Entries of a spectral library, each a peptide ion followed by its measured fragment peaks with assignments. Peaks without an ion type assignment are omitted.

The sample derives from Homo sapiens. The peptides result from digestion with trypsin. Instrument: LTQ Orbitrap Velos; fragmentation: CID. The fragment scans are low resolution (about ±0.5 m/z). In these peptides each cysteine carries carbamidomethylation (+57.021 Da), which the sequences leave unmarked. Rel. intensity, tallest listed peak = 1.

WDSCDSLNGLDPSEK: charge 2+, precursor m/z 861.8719
460.3 / 1.00 y4
461.3 / 0.15 y4 M+1
575.3 / 0.31 y5
664.4 / 0.69 b5
688.6 / 0.21 y6
745.5 / 0.17 y7
1174.7 / 0.19 y11
1175.7 / 0.14 y11 M+1
1263.5 / 0.47 b11
1264.6 / 0.39 b11 M+1
1421.8 / 0.17 y13
1422.7 / 0.13 y13 M+1
Probability correct: 0.99